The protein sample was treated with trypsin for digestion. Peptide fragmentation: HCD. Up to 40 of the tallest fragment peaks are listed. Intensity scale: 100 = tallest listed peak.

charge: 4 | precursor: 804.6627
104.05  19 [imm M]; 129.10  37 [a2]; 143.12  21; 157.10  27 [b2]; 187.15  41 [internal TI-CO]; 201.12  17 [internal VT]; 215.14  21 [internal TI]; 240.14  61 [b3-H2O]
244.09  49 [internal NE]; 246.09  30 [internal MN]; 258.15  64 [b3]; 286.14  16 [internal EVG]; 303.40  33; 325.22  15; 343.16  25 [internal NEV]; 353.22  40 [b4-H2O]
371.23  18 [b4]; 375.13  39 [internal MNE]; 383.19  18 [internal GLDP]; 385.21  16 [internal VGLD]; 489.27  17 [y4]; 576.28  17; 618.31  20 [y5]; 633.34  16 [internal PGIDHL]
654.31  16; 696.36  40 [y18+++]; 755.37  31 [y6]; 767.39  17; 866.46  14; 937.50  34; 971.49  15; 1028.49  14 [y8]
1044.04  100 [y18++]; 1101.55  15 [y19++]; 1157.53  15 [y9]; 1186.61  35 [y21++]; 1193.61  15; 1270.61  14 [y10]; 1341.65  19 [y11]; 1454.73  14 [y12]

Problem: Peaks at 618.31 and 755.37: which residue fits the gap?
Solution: With a residue mass of 137.06, histidine (H) matches the gap of 137.06.

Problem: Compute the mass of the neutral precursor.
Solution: The neutral mass is 3214.622 Da, from (m/z − 1.00728) × 4.

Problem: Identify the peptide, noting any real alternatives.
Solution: GVTIMNEVGLDPGIDHLLALEC(+57.02)IHEVQDK [very strong]

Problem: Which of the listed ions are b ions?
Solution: b2, b3 and b4.

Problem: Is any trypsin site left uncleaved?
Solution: Zero missed sites.

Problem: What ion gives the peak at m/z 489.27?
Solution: The identity of the m/z 489.27 peak is y4: the last 4 residues (VQDK), charge 1+.